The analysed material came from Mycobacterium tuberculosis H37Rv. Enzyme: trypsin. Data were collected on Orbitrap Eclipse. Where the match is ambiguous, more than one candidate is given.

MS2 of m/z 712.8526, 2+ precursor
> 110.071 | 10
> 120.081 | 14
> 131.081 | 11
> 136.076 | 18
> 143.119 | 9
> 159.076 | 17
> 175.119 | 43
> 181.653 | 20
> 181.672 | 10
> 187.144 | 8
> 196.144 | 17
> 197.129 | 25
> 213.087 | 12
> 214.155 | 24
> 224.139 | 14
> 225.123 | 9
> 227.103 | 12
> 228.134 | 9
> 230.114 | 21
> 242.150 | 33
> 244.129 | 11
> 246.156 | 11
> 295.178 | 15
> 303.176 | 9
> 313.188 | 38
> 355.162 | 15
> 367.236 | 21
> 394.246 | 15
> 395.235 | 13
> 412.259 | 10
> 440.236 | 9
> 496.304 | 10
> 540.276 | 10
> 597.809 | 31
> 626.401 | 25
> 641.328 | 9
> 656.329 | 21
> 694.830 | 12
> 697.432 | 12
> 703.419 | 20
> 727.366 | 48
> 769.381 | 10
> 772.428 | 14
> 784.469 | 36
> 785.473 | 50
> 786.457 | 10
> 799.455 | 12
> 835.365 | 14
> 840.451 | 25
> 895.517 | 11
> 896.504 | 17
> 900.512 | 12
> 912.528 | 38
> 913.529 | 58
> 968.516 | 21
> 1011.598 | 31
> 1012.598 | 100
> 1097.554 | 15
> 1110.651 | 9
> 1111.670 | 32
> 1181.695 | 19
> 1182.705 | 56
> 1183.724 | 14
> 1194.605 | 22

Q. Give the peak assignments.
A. 175.12 y1 +R, 246.16 y2 +A, 496.30 y4 +HL, 656.33 y5 +C(cam), 727.37 y6 +A, 840.45 y7 +L, 968.52 y8 +Q, 1097.55 y9 +E, 1194.61 y10 +P, 597.81 y10++, 641.33 y11++ +S, 769.38 b7, 540.28 y9-H2O++, 213.09 b2-H2O, 355.16 internal PEQ, 110.07 immonium H

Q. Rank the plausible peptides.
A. (ac)-TSPEQLAC(cam)HLAR - 99%
Likely interfering peptide: QLAVVQSAPLIQR, 2+, precursor 711.93. Ions: 242.15 b2, 303.18 y2, 313.19 b3, 412.26 b4, 626.40 y5, 697.43 y6, 784.47 y7, 912.53 y8, 1011.60 y9, 1181.70 y11